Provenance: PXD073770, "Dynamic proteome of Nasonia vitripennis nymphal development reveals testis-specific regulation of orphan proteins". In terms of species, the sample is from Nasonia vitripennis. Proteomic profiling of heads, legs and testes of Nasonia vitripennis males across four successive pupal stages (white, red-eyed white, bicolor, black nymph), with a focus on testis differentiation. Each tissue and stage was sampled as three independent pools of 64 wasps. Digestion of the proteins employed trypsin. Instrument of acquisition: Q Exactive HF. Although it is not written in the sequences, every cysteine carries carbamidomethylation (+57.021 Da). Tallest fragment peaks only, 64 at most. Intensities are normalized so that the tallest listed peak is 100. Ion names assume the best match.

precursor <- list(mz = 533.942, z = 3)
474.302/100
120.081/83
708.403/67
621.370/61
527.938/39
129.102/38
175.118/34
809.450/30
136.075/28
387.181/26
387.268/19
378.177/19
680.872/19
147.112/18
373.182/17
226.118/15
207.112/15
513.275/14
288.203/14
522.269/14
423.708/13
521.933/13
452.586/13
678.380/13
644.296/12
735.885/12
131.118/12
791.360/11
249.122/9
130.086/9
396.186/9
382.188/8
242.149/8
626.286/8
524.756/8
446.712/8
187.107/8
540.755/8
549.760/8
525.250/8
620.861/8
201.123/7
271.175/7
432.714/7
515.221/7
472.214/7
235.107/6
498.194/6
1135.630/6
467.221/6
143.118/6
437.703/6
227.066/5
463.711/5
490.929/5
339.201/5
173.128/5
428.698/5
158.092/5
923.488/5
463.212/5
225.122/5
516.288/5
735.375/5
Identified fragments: 175.12 y1; 288.20 y2; 387.27 y3; 474.30 y4; 621.37 y5; 708.40 y6; 809.45 y7; 620.86 y10 2+; 678.38 y11 2+; 452.59 y11 3+; 735.89 y12 2+; 490.93 y12 3+; 644.30 b5; 791.36 b6; 396.19 b6 2+; 446.71 b7 2+; 158.09 y1-NH3; 271.18 y2-NH3; 227.07 b2-H2O; 498.19 b4-H2O; 626.29 b5-H2O; 387.18 b6-H2O 2+; 437.70 b7-H2O 2+; 527.94 precursor-H2O 3+; 187.11 SV internal; 207.11 SF-CO internal; 235.11 SF internal; 249.12 FT internal; 120.08 F immonium
Peptide candidates: {"EDDRKFTSFSVIR": "99%"}
Theoretical neutral mass: 1598.8053 Da
Share of listed intensity explained: 63%
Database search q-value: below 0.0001
Order taken from the database: R4-K5